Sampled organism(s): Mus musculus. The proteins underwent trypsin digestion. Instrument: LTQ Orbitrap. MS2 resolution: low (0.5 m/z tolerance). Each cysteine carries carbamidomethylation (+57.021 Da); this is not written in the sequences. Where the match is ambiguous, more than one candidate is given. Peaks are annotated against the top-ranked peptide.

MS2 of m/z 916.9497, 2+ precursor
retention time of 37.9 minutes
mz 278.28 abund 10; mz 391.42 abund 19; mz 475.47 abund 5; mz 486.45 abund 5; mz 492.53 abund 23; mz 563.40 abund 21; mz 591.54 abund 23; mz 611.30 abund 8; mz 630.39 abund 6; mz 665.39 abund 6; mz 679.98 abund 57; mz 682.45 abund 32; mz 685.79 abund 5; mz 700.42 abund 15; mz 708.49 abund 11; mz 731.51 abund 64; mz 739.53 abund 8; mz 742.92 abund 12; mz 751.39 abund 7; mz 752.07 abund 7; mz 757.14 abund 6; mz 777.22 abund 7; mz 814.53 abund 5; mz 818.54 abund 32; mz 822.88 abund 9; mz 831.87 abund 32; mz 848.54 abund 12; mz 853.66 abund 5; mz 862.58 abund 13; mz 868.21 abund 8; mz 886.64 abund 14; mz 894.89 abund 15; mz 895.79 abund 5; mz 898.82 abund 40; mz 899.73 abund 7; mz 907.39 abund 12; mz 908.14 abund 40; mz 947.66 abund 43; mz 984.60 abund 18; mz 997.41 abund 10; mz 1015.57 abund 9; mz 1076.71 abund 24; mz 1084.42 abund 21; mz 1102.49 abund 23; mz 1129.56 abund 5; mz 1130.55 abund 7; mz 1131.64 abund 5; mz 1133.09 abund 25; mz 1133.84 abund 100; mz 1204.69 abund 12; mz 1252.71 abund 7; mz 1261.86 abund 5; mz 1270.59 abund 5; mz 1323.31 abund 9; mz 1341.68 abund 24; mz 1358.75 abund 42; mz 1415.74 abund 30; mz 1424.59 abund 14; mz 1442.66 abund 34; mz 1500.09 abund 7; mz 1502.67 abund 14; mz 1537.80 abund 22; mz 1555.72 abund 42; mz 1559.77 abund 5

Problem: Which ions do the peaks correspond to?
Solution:
* 278.28 = y2 +PR(+6.02)
* 391.42 = y3 +L
* 492.53 = y4 +T
* 563.40 = y5 +A
* 731.51 = y7 +PA
* 818.54 = y8 +S
* 947.66 = y9 +E
* 1076.71 = y10 +E
* 1133.84 = y11 +G
* 1204.69 = y12 +A
* 1358.75 = y14 +PG
* 679.98 = y14 2+
* 1415.74 = y15 +G
* 708.49 = y15 2+
* 1502.67 = y16 +S
* 752.07 = y16 2+
* 831.87 = y17 2+ +C
* 700.42 = b8
* 1015.57 = b11 +GEE
* 1102.49 = b12 +S
* 1270.59 = b14 +PA
* 1442.66 = b16 +AT
* 1555.72 = b17 +L
* 742.92 = y16-H2O 2+
* 611.30 = b7-H2O
* 682.45 = b8-H2O
* 997.41 = b11-H2O
* 1084.42 = b12-H2O
* 1252.71 = b14-H2O
* 1424.59 = b16-H2O
* 1537.80 = b17-H2O
* 1341.68 = b15 or y14-NH3
* 908.14 = precursor-H2O 2+

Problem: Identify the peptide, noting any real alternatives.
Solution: GLCSGPGAGEESPAATLPR(+6.02) [secure]

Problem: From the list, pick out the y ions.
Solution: y2, y3, y4, y5, y7, y8, y9, y10, y11, y12, y14, y15, y16 and y17.

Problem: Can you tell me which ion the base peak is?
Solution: m/z 1133.84 corresponds to y11, i.e. the last 11 residues (GEESPAATLPR), charge 1+.

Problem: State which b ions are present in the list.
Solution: b8, b11, b12, b14, b16 and b17.

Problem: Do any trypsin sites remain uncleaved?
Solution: None present.